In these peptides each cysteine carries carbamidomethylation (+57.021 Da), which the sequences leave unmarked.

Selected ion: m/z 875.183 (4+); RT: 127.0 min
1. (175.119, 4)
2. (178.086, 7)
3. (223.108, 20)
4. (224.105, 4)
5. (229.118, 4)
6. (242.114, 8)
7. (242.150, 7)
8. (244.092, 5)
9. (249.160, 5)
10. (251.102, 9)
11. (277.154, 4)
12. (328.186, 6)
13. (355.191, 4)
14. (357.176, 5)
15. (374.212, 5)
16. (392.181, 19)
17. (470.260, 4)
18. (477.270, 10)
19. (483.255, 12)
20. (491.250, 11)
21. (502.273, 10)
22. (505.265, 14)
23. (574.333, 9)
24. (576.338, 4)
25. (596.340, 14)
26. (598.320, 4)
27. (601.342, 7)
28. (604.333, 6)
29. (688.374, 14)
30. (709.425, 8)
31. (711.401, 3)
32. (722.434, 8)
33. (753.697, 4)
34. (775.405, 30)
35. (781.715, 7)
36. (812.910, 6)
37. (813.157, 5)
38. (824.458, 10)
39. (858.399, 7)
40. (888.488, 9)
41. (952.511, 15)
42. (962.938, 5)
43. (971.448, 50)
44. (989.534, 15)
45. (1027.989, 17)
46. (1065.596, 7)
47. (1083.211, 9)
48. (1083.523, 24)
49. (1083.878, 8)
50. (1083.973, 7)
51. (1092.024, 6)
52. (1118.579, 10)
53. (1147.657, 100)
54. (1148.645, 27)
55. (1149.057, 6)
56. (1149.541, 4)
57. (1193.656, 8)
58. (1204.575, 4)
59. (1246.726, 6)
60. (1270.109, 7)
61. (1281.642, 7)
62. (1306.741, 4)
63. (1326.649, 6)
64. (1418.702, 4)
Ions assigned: y1 = 175.119; a2 = 223.108; int(SPG-H2O) = 224.105; int(SPG) = 242.114; b2 = 251.102; int(LDQ) = 357.176; y3 = 374.212; int(QILD) = 470.260; int(PGSLQ) = 483.255; y4 = 502.273; int(PGSLQI) = 596.340; y5 = 601.342; y6 = 688.374; y7 = 775.405; y14(2+) = 858.399; y8 = 888.488; y16-NH3(2+) = 962.938; y16(2+) = 971.448; y9 = 989.534; y17(2+) = 1027.989; y28(3+) = 1083.211; y18(2+) = 1092.024; y10 = 1118.579; y21(2+) = 1270.109; y11 = 1281.642; y22(2+) = 1326.649; y12 = 1418.702
Peptide: YSPGSLQILDQLQLPEHCHYETLSSVQQAR
Reliability: very strong, 99%
Modifications: only the fixed ones
Elemental formula: C152H237N43O50S
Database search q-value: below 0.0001
Source protein: Methylthioribose-1-phosphate isomerase (Mri1, Q5HZE4)
Species: Rattus norvegicus
Order not shown by the fragments: Y1-S2, P3-I8, D10-L12, P15-E16, H17-C18, Q28-A29
Another precursor seems to contribute: YIDLVPTNLPHLVTR [z=2] - b2 = 277.154; b3 = 392.181; b4 = 505.265; b5 = 604.333; y6 = 722.434; y10 = 1147.657; y11 = 1246.726

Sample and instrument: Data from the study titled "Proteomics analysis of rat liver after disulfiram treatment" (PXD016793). The sample derives from Rattus norvegicus. Enzyme: trypsin. Instrument: Q Exactive (fragmentation by HCD).